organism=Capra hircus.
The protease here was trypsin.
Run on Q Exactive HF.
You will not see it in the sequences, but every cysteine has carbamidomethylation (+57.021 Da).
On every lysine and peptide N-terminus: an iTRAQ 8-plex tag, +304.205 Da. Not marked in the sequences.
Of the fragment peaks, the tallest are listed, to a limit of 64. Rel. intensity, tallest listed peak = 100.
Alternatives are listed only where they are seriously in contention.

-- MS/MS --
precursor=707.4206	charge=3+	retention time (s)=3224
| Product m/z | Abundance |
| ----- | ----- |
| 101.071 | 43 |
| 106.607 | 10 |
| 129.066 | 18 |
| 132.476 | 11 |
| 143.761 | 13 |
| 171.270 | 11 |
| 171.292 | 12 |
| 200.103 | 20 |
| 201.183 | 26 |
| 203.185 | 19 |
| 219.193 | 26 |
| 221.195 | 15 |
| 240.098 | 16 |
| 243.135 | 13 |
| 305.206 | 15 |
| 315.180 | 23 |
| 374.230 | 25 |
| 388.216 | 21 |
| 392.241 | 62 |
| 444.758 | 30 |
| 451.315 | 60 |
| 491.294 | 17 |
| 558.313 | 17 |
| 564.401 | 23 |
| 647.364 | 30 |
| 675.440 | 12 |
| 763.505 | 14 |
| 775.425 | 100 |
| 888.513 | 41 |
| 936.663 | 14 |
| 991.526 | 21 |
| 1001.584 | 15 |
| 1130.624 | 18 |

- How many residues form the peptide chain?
  Length: 14 residues.

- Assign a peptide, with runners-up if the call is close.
  - SPSAQLLEQVAQLK (0.99)

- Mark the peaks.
  b5 775.425, b1 392.241, y1 451.315, immonium Q 101.071, b6 888.513, b4 647.364, y2 564.401, int. AQ 200.103, b8 1130.624, b3-H2O 558.313, b7 1001.584, y4 763.505, int. LE 243.135, y3-NH3 675.440

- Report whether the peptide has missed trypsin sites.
  Missed cleavages: none.

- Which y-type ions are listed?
  y1, y2 and y4.

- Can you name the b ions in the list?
  b1, b4, b5, b6, b7 and b8.

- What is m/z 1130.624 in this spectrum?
  For m/z 1130.624, the assignment is b8: the first 8 residues (SPSAQLLE), charge 1+.